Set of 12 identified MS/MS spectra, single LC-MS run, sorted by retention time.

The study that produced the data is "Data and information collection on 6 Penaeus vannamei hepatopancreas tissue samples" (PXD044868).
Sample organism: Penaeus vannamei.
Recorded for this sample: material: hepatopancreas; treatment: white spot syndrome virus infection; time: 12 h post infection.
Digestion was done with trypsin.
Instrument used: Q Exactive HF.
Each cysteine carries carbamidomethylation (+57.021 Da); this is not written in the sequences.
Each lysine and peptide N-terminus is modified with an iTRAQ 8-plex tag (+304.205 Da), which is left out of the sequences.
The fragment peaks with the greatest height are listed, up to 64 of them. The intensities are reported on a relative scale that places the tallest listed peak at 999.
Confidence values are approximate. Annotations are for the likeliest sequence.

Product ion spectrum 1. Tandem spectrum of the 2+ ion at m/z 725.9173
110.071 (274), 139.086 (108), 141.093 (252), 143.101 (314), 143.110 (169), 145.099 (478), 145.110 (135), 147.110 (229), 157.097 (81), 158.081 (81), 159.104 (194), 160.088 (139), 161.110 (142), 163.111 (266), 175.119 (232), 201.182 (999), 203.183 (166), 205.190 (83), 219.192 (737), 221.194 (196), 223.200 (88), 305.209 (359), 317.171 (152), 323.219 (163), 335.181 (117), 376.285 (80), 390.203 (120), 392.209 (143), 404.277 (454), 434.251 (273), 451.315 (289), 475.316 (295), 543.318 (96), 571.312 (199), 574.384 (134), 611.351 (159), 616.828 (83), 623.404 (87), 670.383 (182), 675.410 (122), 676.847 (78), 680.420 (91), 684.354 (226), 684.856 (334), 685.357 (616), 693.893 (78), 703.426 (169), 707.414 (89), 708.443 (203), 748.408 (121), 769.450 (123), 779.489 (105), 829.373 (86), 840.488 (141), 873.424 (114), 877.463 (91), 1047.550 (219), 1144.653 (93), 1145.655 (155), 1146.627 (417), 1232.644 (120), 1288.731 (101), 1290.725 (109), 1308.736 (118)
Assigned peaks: 451.315 = y1 +K, 611.351 = y2 +C, 748.408 = y3 +H, 877.463 = y4 +E, 1047.550 = y6 +AV, 404.277 = b1 +V, 475.316 = b2 +A, 574.384 = b3 +V, 703.426 = b4 +E, 840.488 = b5 +H, 376.285 = a1, 110.071 = imm. H, 305.209 = intact tag
Top candidate: VAVEHCK (confident, 99%)
Theoretical neutral mass: 1449.8223 Da
Matched intensity: 22%
Likely co-fragmented peptide: EHVVAASK [z=2] - 571.312 = b2, 670.383 = b3, 680.420 = y4, 769.450 = b4, 779.489 = y5

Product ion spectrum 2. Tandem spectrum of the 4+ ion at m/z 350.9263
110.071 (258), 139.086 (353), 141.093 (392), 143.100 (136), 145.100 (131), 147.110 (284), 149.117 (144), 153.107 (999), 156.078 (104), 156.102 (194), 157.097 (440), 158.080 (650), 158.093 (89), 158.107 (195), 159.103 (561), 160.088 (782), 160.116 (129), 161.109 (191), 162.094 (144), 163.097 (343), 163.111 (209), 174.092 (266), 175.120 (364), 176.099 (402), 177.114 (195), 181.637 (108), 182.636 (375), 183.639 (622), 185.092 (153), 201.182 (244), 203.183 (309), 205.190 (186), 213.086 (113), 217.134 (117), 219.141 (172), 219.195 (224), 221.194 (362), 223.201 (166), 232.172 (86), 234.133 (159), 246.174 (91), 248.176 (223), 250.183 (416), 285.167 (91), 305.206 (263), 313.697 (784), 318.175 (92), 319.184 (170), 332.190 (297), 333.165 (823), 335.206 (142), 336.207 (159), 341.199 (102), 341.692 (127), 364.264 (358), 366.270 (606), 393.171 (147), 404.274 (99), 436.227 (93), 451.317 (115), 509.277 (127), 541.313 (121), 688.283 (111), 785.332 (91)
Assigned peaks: 175.120 = y1 +R, 688.283 = y5, 785.332 = y6 +P, 393.171 = y6^2+, 404.274 = b1 +V, 158.093 = y1-NH3, 110.071 = imm. H
Top candidate: VPDPTDCHR (fairly confident, 90%)
Theoretical neutral mass: 1399.6821 Da
Matched intensity: 7%

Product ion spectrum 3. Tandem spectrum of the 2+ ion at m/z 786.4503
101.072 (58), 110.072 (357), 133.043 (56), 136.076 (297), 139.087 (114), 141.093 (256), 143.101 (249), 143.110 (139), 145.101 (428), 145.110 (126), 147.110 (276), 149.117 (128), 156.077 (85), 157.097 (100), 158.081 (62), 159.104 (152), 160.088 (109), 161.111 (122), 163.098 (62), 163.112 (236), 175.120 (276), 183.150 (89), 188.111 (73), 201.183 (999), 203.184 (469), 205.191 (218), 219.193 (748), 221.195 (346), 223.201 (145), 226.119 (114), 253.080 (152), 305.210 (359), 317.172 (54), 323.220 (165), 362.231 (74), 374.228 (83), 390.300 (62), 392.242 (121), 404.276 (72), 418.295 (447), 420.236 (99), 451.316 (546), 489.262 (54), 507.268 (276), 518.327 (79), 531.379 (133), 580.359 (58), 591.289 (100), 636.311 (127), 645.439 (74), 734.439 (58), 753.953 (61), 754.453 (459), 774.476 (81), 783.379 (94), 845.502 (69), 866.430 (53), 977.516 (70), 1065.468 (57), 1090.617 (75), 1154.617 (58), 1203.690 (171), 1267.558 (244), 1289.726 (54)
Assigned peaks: 451.316 = y1 +K, 580.359 = y2 +E, 418.295 = b1 +L, 531.379 = b2 +L, 845.502 = b5 +NEA, 977.516 = y6-CH4SO, 390.300 = a1, 754.453 = parent-CH4SO^2+, 305.210 = intact tag
Top candidate: LLNEAM[+15.9949]EK (fairly confident, 90%)
Theoretical neutral mass: 1570.8850 Da
Matched intensity: 19%

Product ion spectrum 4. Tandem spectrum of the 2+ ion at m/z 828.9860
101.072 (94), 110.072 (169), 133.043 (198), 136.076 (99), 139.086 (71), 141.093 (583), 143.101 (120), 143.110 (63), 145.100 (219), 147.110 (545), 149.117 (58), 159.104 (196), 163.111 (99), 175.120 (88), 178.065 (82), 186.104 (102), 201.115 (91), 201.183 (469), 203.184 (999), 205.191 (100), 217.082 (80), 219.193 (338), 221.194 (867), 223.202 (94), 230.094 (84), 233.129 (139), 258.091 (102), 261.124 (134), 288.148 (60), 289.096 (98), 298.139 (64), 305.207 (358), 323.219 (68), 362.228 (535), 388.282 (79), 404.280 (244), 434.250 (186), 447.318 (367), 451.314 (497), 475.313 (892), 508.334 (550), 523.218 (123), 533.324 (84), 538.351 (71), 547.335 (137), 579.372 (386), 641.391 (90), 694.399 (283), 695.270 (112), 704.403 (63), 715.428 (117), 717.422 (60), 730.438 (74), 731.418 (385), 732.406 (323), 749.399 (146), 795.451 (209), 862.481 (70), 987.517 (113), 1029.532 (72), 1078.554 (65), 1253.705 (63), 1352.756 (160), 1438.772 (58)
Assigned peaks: 451.314 = y1 +K, 538.351 = y2 +S, 1253.705 = y9, 404.280 = b1 +V, 533.324 = b2 +E, 749.399 = b4 +TD, 862.481 = b5 +I
Top candidate: VETDISGLSK (fairly confident, 90%)
Theoretical neutral mass: 1655.9555 Da
Matched intensity: 9%

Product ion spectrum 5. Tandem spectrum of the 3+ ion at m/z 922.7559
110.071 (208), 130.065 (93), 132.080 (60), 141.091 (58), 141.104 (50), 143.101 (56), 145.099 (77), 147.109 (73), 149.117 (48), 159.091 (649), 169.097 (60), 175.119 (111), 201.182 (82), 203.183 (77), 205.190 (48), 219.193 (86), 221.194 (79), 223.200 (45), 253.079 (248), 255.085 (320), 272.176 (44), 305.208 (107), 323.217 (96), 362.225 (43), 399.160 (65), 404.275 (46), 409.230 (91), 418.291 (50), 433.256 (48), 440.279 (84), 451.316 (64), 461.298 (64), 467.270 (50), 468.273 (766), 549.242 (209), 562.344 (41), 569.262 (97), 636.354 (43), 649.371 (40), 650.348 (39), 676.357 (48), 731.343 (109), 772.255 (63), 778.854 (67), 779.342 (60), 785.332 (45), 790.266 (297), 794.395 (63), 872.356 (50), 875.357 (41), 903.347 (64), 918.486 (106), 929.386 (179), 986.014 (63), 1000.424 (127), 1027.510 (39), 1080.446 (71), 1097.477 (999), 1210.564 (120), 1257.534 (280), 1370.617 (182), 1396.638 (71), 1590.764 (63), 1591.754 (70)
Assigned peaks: 175.119 = y1 +R, 409.230 = y3 +PH, 569.262 = y4 +C, 785.332 = y6 +SE, 929.386 = y8 +GS, 1000.424 = y9 +A, 1097.477 = y10 +P, 549.242 = y10^2+, 1210.564 = y11 +L, 1396.638 = y12 +W, 468.273 = b1 +Y, 794.395 = b5, 1257.534 = b9, 1370.617 = b10 +I, 1080.446 = y10-NH3, 440.279 = a1, 169.097 = int(PA), 110.071 = imm. H, 159.091 = imm. W
Top candidate: YPGGDCTSDIWLPAGSSECPHR (confident, 99%)
Theoretical neutral mass: 2765.2481 Da
Matched intensity: 56%

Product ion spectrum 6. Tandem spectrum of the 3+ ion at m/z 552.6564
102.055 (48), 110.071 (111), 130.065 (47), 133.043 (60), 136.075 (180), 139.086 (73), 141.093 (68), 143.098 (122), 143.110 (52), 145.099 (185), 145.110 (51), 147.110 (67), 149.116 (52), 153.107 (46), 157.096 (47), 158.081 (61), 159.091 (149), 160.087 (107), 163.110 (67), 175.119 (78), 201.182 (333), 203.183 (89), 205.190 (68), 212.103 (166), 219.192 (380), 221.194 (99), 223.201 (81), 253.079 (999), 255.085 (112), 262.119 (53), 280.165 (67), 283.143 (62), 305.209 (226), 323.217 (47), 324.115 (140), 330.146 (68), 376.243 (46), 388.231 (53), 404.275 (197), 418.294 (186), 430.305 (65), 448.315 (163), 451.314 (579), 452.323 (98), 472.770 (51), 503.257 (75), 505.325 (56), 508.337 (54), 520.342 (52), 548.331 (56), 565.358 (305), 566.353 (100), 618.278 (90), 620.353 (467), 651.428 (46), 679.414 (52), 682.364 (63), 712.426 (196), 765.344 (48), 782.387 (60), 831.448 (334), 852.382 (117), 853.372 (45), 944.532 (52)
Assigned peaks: 451.314 = y1 +K, 565.358 = y2 +N, 712.426 = y3 +F, 418.294 = b1 +L, 505.325 = b2 +S, 620.353 = b3 +D, 831.448 = b5 +PN, 944.532 = b6 +L, 548.331 = y2-NH3, 305.209 = intact tag
Top candidate: LSDPNLFNK (confident, 99%)
Theoretical neutral mass: 1654.9504 Da
Matched intensity: 29%

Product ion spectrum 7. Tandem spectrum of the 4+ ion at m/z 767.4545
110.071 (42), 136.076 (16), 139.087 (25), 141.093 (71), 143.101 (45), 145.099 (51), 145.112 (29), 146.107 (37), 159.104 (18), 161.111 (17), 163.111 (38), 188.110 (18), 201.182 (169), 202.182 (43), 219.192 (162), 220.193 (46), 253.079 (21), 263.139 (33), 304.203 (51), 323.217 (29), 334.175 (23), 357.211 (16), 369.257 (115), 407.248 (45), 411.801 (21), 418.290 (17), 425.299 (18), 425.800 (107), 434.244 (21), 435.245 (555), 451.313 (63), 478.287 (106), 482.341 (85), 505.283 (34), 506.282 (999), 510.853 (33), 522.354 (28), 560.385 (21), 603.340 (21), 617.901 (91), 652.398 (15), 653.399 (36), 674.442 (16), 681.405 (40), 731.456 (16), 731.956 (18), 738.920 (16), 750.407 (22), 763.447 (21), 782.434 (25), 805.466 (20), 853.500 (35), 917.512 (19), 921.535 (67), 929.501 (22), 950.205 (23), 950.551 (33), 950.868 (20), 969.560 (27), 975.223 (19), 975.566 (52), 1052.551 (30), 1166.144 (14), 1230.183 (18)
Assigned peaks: 451.313 = y1 +K, 522.354 = y2 +A, 653.399 = y3 +M, 782.434 = y4 +E, 929.501 = y5 +F, 681.405 = y6^2+ +K, 738.920 = y7^2+ +D, 1052.551 = y13^2+, 369.257 = b1^2+ +K, 425.800 = b2^2+ +I, 482.341 = b3^2+ +I, 510.853 = b4^2+ +G, 560.385 = b5^2+ +V, 617.901 = b6^2+ +D, 674.442 = b7^2+ +I, 731.456 = b8^2+ +N, 853.500 = b10^2+ +ED, 805.466 = b13^3+ +KFE, 731.956 = b8^2+ isotope
Top candidate: KIIGVDINEDKFEMAK (confident, 99%)
Theoretical neutral mass: 3065.7870 Da
Matched intensity: 20%

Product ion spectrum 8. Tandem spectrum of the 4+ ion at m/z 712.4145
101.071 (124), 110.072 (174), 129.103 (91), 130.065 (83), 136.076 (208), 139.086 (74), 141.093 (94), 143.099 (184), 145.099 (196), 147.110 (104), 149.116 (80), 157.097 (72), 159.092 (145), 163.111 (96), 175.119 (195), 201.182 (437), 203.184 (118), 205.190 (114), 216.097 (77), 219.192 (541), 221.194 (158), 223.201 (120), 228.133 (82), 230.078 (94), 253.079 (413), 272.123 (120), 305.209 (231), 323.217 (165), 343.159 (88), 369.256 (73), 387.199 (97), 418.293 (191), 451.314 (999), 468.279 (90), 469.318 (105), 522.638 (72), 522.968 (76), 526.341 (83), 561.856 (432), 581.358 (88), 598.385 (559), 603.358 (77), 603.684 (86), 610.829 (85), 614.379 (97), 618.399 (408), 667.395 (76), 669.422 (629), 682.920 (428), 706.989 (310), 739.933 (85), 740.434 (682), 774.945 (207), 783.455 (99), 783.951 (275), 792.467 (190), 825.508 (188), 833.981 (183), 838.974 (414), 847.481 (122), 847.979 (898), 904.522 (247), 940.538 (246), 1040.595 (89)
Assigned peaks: 451.314 = y1 +K, 598.385 = y2 +F, 669.422 = y3 +A, 825.508 = y5 +GV, 940.538 = y6 +D, 369.256 = b1^2+ +K, 469.318 = b3^2+ +VT, 526.341 = b5^2+ +GG, 561.856 = b6^2+ +A, 618.399 = b7^2+ +L, 682.920 = b8^2+ +E, 740.434 = b9^2+ +D, 783.951 = b10^2+ +S, 847.979 = b11^2+ +Q, 904.522 = b12^2+ +L, 581.358 = y2-NH3, 774.945 = b10-H2O^2+, 838.974 = b11-H2O^2+, 129.103 = int(GV-CO), 157.097 = int(GV), 216.097 = int(SQ), 228.133 = int(GVA), 272.123 = int(VDG), 343.159 = int(DGVA), 101.071 = imm. Q
Top candidate: KVTGGALEDSQLVDGVAFK (confident, 99%)
Theoretical neutral mass: 2845.6317 Da
Matched intensity: 56%

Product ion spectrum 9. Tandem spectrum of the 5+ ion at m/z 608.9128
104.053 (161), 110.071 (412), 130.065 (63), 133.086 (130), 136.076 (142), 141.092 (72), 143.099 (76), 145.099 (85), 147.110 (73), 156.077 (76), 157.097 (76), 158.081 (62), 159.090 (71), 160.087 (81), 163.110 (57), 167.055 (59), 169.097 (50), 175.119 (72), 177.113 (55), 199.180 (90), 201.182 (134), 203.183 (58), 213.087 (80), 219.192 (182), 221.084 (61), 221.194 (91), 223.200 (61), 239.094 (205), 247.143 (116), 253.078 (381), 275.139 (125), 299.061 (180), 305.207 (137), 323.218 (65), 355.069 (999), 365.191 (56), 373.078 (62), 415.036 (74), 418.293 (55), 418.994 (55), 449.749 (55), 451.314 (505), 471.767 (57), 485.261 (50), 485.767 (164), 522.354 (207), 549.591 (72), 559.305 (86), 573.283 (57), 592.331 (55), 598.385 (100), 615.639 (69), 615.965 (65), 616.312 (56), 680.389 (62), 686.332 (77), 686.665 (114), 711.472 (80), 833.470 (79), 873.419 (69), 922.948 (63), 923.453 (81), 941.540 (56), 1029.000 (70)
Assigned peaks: 451.314 = y1 +K, 522.354 = y2 +A, 592.331 = b3 +TGE, 365.191 = b4^2+ +H, 549.591 = b12^3+, 873.419 = b13^2+ +V, 922.948 = b14^2+ +V, 615.639 = b14^3+, 1029.000 = b16^2+ +PD, 686.332 = b16^3+, 104.053 = imm. M, 110.071 = imm. H, 159.090 = imm. W, 686.665 = b16^3+ isotope, 923.453 = b14^2+ isotope
Top candidate: TGEHFWGFEGHGVVPDMVTMAK (fairly confident, 90%)
Theoretical neutral mass: 3039.5196 Da
Matched intensity: 28%

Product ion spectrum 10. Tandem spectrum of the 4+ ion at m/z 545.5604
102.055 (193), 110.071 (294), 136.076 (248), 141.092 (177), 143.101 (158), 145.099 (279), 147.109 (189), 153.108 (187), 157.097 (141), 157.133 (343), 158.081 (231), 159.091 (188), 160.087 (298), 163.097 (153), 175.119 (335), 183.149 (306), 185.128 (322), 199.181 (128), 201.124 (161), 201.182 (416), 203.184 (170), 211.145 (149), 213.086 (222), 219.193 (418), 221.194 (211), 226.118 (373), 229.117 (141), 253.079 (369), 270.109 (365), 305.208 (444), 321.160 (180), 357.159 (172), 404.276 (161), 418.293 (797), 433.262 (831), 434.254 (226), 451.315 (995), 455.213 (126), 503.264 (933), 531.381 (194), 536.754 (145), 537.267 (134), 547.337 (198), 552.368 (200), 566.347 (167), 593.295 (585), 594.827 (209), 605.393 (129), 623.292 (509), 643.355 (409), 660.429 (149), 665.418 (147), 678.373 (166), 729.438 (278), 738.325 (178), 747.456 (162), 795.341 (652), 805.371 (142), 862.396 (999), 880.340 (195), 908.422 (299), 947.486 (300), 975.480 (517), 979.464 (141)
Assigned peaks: 451.315 = y1 +K, 566.347 = y2 +D, 665.418 = y3 +V, 594.827 = y8^2+, 643.355 = y9^2+ +P, 418.293 = b1 +L, 531.381 = b2 +L, 660.429 = b3 +E, 747.456 = b4 +S, 729.438 = b4-H2O, 102.055 = imm. E, 110.071 = imm. H
Top candidate: LLESFPSLGEHVDK (confident, 99%)
Theoretical neutral mass: 2178.2146 Da
Matched intensity: 21%

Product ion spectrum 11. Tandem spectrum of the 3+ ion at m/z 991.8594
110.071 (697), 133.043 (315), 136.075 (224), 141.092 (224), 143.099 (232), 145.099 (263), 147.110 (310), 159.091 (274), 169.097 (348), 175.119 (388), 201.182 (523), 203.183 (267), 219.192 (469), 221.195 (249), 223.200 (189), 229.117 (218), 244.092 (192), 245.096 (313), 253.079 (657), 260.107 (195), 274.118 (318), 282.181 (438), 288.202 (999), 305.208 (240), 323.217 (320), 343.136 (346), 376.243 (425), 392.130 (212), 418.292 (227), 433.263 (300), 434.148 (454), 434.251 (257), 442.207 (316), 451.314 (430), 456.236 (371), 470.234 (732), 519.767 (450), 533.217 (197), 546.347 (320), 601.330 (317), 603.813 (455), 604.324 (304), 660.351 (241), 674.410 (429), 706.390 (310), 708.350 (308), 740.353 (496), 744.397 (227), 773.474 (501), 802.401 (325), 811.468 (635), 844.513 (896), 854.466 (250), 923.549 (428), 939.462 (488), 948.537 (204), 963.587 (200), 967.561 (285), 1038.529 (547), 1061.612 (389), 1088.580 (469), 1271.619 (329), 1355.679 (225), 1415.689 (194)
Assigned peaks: 175.119 = y1 +R, 288.202 = y2 +I, 601.330 = y5 +PTD, 811.468 = y7 +PI, 967.561 = y9 +GV, 1355.679 = y13, 802.401 = b5, 939.462 = b6 +H, 470.234 = b6^2+, 1038.529 = b7 +V, 519.767 = b7^2+, 603.813 = b9^2+ +PA, 660.351 = b10^2+ +L, 744.397 = b12-H2O^2+, 282.181 = int(PAL), 110.071 = imm. H, 136.075 = imm. Y
Top candidate: GYGYGHVPALVSIGSEDGVPIPTDIR (fairly confident, 90%)
Theoretical neutral mass: 2972.5550 Da
Matched intensity: 33%

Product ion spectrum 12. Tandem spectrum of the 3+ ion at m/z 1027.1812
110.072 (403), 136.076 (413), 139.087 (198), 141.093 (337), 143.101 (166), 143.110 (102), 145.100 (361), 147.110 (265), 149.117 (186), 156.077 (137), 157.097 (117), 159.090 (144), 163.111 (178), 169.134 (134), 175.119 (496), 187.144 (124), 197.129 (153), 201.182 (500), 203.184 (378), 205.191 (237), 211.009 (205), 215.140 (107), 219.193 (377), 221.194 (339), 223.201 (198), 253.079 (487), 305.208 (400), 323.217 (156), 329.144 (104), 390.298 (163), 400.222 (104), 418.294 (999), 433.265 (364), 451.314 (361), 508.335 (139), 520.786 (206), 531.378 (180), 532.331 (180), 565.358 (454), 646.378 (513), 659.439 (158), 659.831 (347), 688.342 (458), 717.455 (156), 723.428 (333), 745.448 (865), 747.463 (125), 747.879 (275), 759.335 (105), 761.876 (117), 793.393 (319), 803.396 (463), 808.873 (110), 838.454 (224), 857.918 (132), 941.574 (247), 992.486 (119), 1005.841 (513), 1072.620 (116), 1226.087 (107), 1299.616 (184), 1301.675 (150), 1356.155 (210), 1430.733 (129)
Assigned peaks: 175.119 = y1 +R, 747.879 = y13^2+, 418.294 = b1 +L, 565.358 = b2 +F, 723.428 = b4 +GT, 793.393 = b11^2+, 857.918 = b12^2+ +E, 992.486 = y9-CH4SO, 1430.733 = y13-CH4SO, 390.298 = a1, 1005.841 = parent-CH4SO^3+, 400.222 = int(TLGQ), 136.076 = imm. Y
Top candidate: LFGTFAEERDDEPLVYGTLGQM[+15.9949]DR (fairly confident, 90%)
Theoretical neutral mass: 3078.4911 Da
Matched intensity: 26%